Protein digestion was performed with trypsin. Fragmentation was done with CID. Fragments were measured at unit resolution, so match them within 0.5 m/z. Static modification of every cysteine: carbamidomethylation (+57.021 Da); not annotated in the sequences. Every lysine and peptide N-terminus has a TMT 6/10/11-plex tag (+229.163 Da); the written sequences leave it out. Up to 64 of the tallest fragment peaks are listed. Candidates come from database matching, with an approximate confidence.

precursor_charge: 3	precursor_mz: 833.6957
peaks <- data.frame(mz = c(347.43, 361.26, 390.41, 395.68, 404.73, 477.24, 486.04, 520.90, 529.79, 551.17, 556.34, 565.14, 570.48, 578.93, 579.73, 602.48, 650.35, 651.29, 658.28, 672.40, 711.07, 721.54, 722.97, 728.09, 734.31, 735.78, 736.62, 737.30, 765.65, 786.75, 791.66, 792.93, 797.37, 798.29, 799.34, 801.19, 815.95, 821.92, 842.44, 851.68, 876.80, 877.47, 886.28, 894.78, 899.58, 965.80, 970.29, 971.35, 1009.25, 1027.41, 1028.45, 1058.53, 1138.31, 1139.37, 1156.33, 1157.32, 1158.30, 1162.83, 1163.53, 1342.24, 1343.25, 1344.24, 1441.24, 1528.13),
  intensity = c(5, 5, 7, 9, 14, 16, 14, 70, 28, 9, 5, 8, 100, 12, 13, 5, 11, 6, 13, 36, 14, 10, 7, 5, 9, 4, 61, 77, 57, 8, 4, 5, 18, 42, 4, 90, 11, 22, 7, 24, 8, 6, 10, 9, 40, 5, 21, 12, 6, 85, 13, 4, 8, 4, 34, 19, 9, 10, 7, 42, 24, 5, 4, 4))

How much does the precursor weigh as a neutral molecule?
2498.065 Da, which is the difference m/z − 1.00728 multiplied by 3.

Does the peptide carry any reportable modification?
The answer is no.

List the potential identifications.
CPPHSYSVWEGATSCTCDR
Certainty: 0.99

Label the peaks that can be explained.
801.19 (b12^2); 1027.41 (y9); 737.30 (b10^2); 765.65 (b11^2); 798.29 (y6); 1342.24 (y11); 899.58 (y7); 672.40 (b9^2); 1156.33 (y10); 529.79 (b7^2); 851.68 (b13^2); 1343.25 (y11+i); 970.29 (y8); 711.07 (y5); 486.04 (b6^2 or y8^2); 404.73 (b5^2); 1028.45 (y9+i); 579.73 (b8^2); 578.93 (y10^2); 1162.83 (b18^2); 721.54 (y12^2); 551.17 (y4); 894.78 (b14^2); 1138.31 (y10-18); 842.44 (b13-18^2); 1009.25 (y9-18); 965.80 (b15-18^2); 361.26 (b4^2); 556.34 (a3); 1058.53 (b7); 1139.37 (y10-18+i); 799.34 (y6+i)

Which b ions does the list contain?
b4, b5, b7, b8, b9, b10, b11, b12, b13, b14 and b18.

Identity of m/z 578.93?
The peak at m/z 578.93 is assigned to y10^2, which represents the last 10 residues (EGATSCTCDR), charge 2+.

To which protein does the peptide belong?
Ephrin type-A receptor 4 (EPHA4, P54764, Homo sapiens), residues 293 to 311; number of other genes with the same peptide: 1.